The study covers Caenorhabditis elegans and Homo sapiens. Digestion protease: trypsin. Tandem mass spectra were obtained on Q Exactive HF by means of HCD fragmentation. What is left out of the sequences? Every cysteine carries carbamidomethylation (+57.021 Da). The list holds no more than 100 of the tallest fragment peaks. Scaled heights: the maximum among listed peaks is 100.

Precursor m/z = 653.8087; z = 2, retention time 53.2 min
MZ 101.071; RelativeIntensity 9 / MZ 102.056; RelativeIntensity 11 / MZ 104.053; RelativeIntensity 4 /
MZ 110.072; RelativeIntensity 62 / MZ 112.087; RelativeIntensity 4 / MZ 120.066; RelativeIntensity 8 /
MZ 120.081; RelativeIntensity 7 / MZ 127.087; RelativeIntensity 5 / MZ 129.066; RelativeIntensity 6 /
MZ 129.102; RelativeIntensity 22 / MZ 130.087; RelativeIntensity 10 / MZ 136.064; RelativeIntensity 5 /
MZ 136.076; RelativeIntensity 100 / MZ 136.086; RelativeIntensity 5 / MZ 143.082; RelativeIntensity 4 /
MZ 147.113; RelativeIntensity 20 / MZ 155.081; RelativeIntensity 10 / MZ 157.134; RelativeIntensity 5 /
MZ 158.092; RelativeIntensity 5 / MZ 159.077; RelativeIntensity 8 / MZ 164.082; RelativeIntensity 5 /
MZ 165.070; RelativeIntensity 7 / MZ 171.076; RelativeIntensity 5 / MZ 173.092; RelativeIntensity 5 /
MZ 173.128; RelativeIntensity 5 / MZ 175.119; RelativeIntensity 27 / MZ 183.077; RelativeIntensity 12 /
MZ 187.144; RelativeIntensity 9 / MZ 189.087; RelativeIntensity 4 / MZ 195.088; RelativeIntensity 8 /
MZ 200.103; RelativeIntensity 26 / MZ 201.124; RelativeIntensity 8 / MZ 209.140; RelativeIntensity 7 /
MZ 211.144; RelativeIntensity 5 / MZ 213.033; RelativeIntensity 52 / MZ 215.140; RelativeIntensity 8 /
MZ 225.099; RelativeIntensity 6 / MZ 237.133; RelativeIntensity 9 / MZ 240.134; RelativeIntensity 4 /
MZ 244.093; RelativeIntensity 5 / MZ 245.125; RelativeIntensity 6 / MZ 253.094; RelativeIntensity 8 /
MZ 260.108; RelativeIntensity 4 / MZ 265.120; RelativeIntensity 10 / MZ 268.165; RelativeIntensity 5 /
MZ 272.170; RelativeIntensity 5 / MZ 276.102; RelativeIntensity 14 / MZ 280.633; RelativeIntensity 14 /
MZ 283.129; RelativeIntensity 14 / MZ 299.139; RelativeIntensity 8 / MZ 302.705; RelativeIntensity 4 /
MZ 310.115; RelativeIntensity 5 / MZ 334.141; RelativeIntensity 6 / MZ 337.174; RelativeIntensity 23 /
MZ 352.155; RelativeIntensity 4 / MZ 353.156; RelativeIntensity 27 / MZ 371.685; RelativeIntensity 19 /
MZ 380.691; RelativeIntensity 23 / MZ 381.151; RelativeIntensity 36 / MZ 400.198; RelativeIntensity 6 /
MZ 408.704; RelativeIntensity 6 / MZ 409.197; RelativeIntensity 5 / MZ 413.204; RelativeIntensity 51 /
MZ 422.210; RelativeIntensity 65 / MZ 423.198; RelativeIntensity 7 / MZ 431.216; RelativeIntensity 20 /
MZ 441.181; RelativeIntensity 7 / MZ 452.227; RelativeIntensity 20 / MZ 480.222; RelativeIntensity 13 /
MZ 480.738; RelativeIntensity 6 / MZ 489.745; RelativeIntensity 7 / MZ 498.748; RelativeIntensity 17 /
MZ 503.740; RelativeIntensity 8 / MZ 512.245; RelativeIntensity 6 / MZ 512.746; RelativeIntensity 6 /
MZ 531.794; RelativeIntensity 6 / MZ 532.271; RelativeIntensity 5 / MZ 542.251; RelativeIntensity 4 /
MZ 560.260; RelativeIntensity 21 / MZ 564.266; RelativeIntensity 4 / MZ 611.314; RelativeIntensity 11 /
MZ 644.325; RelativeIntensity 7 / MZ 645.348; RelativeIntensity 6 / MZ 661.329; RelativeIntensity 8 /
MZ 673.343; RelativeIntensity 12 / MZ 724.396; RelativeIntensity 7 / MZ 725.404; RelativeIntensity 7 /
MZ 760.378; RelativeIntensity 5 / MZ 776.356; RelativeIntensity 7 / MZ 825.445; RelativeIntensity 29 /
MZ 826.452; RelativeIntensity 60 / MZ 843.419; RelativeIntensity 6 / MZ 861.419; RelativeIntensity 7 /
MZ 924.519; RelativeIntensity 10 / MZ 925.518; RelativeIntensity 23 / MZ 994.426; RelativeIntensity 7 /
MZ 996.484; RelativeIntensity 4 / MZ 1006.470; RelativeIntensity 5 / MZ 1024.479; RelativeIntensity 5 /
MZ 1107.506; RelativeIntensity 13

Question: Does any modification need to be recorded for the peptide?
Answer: None.

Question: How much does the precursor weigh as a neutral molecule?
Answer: Neutral mass = 2 × (m/z − 1.00728) = 1305.603 Da.

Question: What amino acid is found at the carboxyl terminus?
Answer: T, that is, threonine.

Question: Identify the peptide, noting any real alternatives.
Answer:
- HGVEHLSTYYT, probability 0.99

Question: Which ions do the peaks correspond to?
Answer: 136.076 Y immonium; 422.210 b8-H2O²⁺; 110.072 H immonium; 380.691 b7²⁺; 337.174 b6²⁺; 560.260 b5; 431.216 b8²⁺; 371.685 b7-H2O²⁺; 280.633 b5²⁺; 283.129 y2; 673.343 b6; 102.056 y1-H2O; 265.120 y2-H2O; 503.740 b9-H2O²⁺; 195.088 b2; 120.066 y1; 423.198 b4; 861.419 b8; 512.746 b9²⁺; 843.419 b8-H2O; 645.348 a6; 1024.479 b9; 760.378 b7; 1006.470 b9-H2O; 542.251 b5-H2O; 996.484 a9

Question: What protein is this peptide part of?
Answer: Large ribosomal subunit protein eL21 (rpl-21, P34334, Caenorhabditis elegans), residues 22 to 32.

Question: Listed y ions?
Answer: y1 and y2.

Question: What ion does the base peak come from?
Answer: m/z 136.076 = Y immonium; the immonium ion of tyrosine.

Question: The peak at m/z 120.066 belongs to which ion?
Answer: Peak at m/z 120.066, assigned y1: the last residue (T), charge 1+.